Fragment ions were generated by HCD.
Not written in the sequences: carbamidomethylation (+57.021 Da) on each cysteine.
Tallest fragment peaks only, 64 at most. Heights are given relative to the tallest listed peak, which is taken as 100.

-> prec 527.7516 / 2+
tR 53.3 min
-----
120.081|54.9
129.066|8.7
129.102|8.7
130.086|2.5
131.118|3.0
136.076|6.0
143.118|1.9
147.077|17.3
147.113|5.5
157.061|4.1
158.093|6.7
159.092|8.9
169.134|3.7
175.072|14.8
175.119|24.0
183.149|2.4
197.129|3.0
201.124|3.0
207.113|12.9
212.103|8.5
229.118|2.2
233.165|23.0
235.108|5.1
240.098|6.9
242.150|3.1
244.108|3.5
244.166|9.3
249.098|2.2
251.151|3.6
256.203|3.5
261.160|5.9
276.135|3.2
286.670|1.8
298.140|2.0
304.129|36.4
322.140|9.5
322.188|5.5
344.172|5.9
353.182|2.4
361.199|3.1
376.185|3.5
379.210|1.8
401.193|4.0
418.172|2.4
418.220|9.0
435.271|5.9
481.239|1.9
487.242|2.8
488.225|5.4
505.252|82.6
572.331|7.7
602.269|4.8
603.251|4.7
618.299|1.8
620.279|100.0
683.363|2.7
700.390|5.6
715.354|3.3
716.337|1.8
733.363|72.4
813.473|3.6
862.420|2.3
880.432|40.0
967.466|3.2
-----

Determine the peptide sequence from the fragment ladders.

Precursor m/z = 527.7516, charge = 2+, neutral mass = 1053.489 Da.

The y series goes from the C-terminus, and its starting value is water plus a proton (19.018):
y1 175.119: +156.101 = R
y2 361.199: +186.080 = W
y3 418.220: +57.021 = G
y4 505.252: +87.032 = S
y5 620.279: +115.027 = D
y6 733.363: +113.084 = L/I
y7 880.432: +147.069 = F
y8 967.466: +87.034 = S
Difference between MH+ and the last y ion: 87.03 = S

b ladder (N-terminus first), start = proton (1.007):
b2 175.072: +174.065 = perhaps S + S
b3 322.140: +147.068 = F

Calculated mass 1053.488 Da; matched peptide SSFLDSGWR. The mass differences alone cannot distinguish L from I.

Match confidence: confident
Fragment ions:
- 120.08: imm F
- 147.08: a2
- 157.06: b2-18
- 158.09: y1-17
- 159.09: imm W
- 175.07: b2
- 175.12: y1
- 201.12: internal-LD-28
- 207.11: internal-SF-28
- 229.12: internal-LD
- 233.17: internal-FL-28
- 235.11: internal-SF
- 244.11: internal-GW
- 261.16: internal-FL
- 304.13: b3-18
- 322.14: b3
- 344.17: y2-17
- 361.20: y2
- 376.19: internal-FLD
- 401.19: y3-17
- 418.22: y3
- 487.24: y4-18
- 488.23: y4-17
- 505.25: y4
- 602.27: y5-18
- 603.25: y5-17
- 620.28: y5
- 715.35: y6-18
- 716.34: y6-17
- 733.36: y6
- 862.42: y7-18
- 880.43: y7
- 967.47: y8